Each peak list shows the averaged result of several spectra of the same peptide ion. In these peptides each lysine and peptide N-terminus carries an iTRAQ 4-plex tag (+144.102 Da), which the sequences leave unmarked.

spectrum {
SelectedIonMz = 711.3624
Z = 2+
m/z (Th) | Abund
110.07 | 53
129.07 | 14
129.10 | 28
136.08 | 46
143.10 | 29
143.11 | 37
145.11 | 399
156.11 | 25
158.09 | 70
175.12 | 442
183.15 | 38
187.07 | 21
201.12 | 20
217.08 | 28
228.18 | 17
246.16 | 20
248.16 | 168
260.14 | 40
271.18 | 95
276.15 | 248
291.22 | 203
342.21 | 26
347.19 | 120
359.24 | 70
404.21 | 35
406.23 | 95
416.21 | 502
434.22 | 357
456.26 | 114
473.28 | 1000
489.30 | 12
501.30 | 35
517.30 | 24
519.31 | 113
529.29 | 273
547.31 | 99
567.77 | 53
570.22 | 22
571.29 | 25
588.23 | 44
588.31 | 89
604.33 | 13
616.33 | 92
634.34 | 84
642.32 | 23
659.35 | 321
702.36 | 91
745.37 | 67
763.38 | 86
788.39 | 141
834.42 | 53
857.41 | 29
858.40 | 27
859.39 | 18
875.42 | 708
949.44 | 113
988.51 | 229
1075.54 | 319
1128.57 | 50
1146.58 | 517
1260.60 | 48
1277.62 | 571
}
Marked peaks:
y4: 473.28
y8: 875.42
y11: 1146.58
b3-H2O: 416.21
y1: 175.12
cleaved tag: 145.11
b3: 434.22
y6: 659.35
y10: 1075.54
b4-H2O: 529.29
b1: 276.15
y9: 988.51
a1: 248.16
y7: 788.39
b2: 347.19
y4-NH3: 456.26
b8: 949.44
a4: 519.31
b4: 547.31
y2-NH3: 271.18
a3: 406.23
b5-H2O: 616.33
precursor-H2O 2+: 702.36
y5: 588.31
b6: 763.38
b5: 634.34
y1-NH3: 158.09
y3: 359.24
b6-H2O: 745.37
b7: 834.42
y11-H2O: 1128.57
y8-H2O: 857.41
int(SE): 217.08
y8-NH3: 858.40
y3-NH3: 342.21
y5-NH3: 571.29
y6-NH3: 642.32
int(AD): 187.07
int(SI): 201.12
y8-NH3 isotope: 859.39
Best match: MASISEADNAIR, 99%
Molecular formula: C55[13C]3H100N17[15N]O21S | Explained intensity: 84%

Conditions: The biological material was derived from Plasmodium falciparum. Ions fragmented via HCD.